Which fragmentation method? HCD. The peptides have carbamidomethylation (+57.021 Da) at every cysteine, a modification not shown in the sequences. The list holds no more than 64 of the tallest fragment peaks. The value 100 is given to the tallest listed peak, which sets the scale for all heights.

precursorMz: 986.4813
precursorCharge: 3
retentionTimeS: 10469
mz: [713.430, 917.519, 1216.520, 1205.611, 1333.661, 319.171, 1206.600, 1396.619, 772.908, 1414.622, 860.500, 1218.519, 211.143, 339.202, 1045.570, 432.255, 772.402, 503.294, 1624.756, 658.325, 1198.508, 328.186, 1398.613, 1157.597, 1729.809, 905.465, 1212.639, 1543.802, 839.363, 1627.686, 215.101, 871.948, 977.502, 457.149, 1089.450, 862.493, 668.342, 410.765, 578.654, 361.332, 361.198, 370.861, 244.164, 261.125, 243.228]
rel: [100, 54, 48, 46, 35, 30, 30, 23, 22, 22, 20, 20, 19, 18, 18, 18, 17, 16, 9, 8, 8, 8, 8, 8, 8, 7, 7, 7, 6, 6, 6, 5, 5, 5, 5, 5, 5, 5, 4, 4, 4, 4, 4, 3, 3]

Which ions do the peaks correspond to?
* 211.143 = int PI
* 215.101 = b2
* 319.171 = y3
* 328.186 = b3
* 339.202 = int PIQ
* 432.255 = y4
* 503.294 = y5
* 658.325 = y12-H2O++
* 713.430 = y7
* 772.402 = y14++
* 772.908 = y14++ 13C
* 839.363 = b7
* 860.500 = y8
* 917.519 = y9
* 977.502 = y18-H2O++
* 1045.570 = y10
* 1198.508 = b10-H2O
* 1205.611 = y11
* 1216.520 = b10
* 1333.661 = y12
* 1396.619 = b12-H2O
* 1414.622 = b12
* 1543.802 = y14
* 1624.756 = b14

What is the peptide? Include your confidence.
DVLMDQHFTEPTPIQCQGFPLALSGR (confidence 99%)

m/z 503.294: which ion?
You are looking at y5 at m/z 503.294, which corresponds to the last 5 residues (ALSGR), charge 1+.

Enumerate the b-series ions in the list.
b2, b3, b7, b10, b12 and b14.